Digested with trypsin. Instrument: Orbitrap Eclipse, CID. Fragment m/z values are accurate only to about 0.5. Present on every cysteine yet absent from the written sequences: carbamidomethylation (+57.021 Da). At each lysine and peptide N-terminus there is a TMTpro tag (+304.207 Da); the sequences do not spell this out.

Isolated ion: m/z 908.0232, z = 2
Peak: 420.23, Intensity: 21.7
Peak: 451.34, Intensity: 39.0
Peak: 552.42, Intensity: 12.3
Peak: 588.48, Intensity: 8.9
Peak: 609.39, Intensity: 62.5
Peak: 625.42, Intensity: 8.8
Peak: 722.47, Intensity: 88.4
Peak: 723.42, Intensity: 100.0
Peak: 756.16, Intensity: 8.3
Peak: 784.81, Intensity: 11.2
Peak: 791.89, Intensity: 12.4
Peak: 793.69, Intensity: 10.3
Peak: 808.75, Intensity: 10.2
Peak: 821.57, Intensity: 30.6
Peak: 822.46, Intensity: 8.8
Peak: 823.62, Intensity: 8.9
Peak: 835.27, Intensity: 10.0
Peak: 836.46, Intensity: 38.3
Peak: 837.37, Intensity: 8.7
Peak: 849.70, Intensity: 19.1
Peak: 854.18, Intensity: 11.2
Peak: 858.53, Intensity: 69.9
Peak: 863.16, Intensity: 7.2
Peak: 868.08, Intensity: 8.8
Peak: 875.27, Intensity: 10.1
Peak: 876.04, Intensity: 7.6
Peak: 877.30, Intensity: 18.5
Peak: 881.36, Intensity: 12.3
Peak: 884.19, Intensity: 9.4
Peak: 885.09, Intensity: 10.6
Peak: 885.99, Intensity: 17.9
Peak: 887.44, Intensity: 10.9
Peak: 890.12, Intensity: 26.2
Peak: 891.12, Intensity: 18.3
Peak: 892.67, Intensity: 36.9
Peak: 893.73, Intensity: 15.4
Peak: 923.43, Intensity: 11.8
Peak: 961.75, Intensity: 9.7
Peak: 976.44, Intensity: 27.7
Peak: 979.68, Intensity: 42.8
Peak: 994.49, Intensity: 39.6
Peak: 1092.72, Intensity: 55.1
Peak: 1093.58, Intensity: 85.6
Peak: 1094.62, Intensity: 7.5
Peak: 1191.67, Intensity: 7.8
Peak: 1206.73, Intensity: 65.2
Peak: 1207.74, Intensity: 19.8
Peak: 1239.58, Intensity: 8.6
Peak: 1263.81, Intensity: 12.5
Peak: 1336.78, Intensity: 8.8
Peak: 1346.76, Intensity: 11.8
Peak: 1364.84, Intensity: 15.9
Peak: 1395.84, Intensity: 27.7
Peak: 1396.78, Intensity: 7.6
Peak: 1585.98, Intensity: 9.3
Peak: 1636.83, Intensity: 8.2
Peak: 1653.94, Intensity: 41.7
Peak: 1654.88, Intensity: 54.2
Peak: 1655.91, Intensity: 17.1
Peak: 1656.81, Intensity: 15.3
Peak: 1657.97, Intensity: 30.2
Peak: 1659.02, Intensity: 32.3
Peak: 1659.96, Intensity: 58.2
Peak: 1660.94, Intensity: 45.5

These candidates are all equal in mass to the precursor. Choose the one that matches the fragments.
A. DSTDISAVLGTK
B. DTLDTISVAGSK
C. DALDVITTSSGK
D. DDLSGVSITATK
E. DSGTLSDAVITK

DSTDISAVLGTK (A).

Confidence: near certain, 99%
Explained peaks: b(1) 420.23; y(1) 451.34; y(2) 552.42; y(3) 609.39; y(4) 722.47; b(4) 723.42; y(5) 821.57; y(5) 13C 822.46; b(5) 836.46; b(5) 13C 837.37; y(6) 892.67; y(6) 13C 893.73; b(6) 923.43; b(7)-18 976.44; y(7) 979.68; b(7) 994.49; y(8) 1092.72; b(8) 1093.58; b(8) 13C 1094.62; b(9) 1206.73; y(9) 1207.74; b(10) 1263.81; a(11) 1336.78; b(11)-18 1346.76; b(11) 1364.84; y(11) 1395.84; y(11) 13C 1396.78